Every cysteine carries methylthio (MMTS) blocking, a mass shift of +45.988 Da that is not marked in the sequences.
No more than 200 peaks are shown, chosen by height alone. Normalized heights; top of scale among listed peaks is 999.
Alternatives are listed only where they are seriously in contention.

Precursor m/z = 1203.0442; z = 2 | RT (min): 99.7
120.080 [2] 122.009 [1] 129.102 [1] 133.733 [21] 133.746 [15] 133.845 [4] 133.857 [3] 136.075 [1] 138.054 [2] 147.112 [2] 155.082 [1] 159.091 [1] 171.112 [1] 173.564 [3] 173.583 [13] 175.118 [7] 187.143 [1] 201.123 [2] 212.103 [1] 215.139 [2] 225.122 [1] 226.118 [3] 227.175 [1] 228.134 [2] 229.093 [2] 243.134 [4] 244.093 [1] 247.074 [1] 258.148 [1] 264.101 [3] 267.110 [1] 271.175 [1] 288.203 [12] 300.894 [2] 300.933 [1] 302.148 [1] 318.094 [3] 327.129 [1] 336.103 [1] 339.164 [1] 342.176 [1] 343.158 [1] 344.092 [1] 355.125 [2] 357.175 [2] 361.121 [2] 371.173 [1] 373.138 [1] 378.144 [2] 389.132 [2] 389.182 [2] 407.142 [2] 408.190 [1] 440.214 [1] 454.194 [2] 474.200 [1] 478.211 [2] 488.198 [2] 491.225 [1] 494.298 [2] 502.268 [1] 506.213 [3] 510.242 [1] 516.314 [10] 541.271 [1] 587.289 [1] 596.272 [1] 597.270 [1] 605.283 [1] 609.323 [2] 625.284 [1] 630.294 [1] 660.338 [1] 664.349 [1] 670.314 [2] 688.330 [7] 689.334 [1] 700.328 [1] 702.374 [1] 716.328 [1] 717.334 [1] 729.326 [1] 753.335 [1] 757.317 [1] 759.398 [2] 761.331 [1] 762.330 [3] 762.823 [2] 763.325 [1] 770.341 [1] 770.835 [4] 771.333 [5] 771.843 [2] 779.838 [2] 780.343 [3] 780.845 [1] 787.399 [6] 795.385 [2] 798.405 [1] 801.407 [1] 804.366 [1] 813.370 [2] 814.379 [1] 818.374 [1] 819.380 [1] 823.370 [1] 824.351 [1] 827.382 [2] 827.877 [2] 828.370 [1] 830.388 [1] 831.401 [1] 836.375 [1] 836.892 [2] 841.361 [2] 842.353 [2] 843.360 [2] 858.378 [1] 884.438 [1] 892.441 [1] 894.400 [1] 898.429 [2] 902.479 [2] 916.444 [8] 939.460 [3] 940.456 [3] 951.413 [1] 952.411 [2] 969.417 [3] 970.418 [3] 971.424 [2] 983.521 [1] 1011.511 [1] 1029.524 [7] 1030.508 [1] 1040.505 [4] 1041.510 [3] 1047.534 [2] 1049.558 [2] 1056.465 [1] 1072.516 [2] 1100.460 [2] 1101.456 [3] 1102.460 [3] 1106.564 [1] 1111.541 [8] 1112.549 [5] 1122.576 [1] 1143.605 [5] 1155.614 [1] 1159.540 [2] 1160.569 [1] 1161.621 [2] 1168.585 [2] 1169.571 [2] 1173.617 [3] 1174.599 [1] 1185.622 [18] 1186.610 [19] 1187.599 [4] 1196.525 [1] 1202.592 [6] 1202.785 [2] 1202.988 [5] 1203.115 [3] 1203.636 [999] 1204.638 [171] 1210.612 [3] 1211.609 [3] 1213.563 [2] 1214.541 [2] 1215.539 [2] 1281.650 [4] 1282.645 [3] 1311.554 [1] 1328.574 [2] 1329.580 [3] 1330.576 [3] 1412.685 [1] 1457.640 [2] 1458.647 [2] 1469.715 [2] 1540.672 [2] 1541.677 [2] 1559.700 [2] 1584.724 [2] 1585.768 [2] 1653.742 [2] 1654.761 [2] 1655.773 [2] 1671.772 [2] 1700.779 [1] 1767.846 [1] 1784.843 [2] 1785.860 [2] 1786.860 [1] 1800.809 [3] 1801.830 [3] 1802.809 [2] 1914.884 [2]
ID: VSCLGVTDDGMAVATGSWDSFLK - very likely
PTMs: only the fixed ones | Measured neutral mass: 2404.074 Da
Peak assignments: imm. F = 120.08; y1-H2O = 129.10; y1 = 147.11; imm. W = 159.09; b3-H2O = 318.09; b3 = 336.10; b5-H2O = 488.20; y4 = 494.30; b5 = 506.21; b6 = 605.28; y5 = 609.32; y8 = 939.46; y8 13C = 940.46; y9 = 1040.51; y9 13C = 1041.51; y10 = 1111.54; y10 13C = 1112.55; y11 = 1210.61; y11 13C = 1211.61; y12 = 1281.65; y12 13C = 1282.65; y13 = 1412.69; y14 = 1469.72; y15 = 1584.72; y17 = 1800.81

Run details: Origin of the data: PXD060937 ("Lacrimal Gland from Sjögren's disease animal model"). Organism of origin: Mus musculus. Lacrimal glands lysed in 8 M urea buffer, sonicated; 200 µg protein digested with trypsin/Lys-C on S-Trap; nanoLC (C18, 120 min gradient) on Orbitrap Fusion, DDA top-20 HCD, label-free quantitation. Experimental condition: material: lacrimal gland; strain: BALB/c; health: healthy control; time: 38 weeks of age; extract: urea lysate, S-Trap tryptic digest. The digesting enzyme was trypsin. Instrument used: Orbitrap Fusion ETD. Fragmentation used: HCD.